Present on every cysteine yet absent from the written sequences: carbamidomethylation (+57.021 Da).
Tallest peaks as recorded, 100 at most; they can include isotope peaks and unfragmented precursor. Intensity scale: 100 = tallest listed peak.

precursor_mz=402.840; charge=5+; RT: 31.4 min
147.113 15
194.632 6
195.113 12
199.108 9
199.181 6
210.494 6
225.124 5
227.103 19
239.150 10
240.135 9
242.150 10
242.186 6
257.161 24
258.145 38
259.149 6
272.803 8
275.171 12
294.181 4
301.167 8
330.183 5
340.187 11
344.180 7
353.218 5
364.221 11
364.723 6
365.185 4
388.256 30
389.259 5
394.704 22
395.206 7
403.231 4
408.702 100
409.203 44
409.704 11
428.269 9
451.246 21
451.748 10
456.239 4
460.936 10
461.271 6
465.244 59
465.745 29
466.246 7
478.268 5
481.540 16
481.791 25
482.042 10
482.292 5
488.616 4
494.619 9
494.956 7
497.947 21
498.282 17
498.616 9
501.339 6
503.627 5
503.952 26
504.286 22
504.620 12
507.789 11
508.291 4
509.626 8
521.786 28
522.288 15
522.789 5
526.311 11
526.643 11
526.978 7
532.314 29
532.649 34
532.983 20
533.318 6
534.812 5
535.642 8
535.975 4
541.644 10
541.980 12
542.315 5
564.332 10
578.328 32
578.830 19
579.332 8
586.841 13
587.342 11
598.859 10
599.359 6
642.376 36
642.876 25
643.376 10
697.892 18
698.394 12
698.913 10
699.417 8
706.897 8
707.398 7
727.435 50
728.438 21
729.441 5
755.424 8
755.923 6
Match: SGTRREELLIKPEILQK [confident]
Mods: none
Bonds covered: 11 of 16
Organism: Cupriavidus necator
Order not fixed by the main ion series: S1-E6
Fragment ions:
- b7^2+, 408.702
- b8^2+, 465.244
- y6, 727.435
- b7^2+ isotope, 409.203
- y2-NH3, 258.145
- b11^2+, 642.376
- b10^2+, 578.328
- y3, 388.256
- b8^2+ isotope, 465.745
- b9^2+, 521.786
- b13^3+, 503.952
- b11^2+ isotope, 642.876
- y2-H2O, 257.161
- b13^3+ isotope, 504.286
- y6 isotope, 728.438
- internal-PE, 227.103
- b10^2+ isotope, 578.830
- y1, 147.113
- b9^2+ isotope, 522.288
- b14^3+ isotope, 541.980
- b13^3+ 2nd isotope, 504.620
- y2, 275.171
- internal-PEI, 340.187
- y6^2+, 364.221
- b7^2+ 2nd isotope, 409.704
- b14^3+, 541.644
- b11^2+ 2nd isotope, 643.376
- internal-LQ, 242.150
- b12^3+, 460.936
- internal-PE-CO, 199.108
- y7^2+, 428.269
- b10^2+ 2nd isotope, 579.332
- b13^2+, 755.424
- b7^3+, 272.803
- b6^2+, 344.180
- b8^2+ 2nd isotope, 466.246
- y4, 501.339
- internal-IK, 242.186
- y3^2+, 194.632
- b13^2+ isotope, 755.923
- y6^2+ isotope, 364.723
- b12^3+ isotope, 461.271
- y2-NH3 isotope, 259.149
- b14^3+ 2nd isotope, 542.315
- b9^2+ 2nd isotope, 522.789
- y3 isotope, 389.259
- y6 2nd isotope, 729.441
- b8-H2O^2+, 456.239

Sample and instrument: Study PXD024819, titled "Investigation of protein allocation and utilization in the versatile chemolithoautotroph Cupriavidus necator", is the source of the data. Organism: Cupriavidus necator H16. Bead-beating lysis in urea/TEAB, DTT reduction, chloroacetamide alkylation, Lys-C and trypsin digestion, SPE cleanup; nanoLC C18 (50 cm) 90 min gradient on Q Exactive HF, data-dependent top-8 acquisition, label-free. Sample conditions: strain: H16 (DSM 428); genome: GCA_000009285.2; material: whole cells; setting: chemostat steady state; medium: minimal medium, ammonium limitation (fructose carbon source); dilution rate: 0.20 per hour. The peptides come from proteins digested with trypsin. Mass spectrometer: Q Exactive HF. Fragmentation method: HCD.